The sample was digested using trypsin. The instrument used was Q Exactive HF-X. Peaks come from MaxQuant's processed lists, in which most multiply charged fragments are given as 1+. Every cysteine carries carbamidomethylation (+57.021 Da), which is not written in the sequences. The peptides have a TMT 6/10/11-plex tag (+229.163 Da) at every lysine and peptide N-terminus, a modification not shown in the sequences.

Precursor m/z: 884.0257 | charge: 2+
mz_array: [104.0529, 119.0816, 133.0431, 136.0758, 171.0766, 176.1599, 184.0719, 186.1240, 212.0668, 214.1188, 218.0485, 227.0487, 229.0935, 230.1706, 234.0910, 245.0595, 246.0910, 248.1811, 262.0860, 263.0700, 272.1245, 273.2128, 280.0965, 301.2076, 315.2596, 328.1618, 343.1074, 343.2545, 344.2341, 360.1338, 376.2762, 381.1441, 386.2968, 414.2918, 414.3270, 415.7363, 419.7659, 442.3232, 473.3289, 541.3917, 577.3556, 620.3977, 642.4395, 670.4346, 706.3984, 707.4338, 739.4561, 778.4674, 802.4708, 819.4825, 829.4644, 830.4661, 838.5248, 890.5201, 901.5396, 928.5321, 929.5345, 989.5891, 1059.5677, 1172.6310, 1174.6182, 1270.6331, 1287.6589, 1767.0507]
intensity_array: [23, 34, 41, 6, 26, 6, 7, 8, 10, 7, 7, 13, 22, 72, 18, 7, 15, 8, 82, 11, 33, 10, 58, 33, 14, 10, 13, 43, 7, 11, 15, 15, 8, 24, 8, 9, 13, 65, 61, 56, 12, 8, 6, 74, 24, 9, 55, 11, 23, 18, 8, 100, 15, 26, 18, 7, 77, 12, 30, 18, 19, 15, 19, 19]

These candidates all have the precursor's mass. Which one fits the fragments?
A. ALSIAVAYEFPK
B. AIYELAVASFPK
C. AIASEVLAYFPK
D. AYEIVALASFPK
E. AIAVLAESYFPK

Candidate B, AIYELAVASFPK.

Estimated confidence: very strong
Ion assignments: 230.1706 = whole tag; 473.3289 = y2; 301.2076 = b1; 890.5201 = b6; 706.3984 = b4; 414.2918 = b2; 1767.0507 = prec; 819.4825 = b5; 376.2762 = y1; 989.5891 = b7; 577.3556 = b3; 778.4674 = y5; 273.2128 = a1; 707.4338 = y4; 386.2968 = a2; 620.3977 = y3; 136.0758 = imm. Y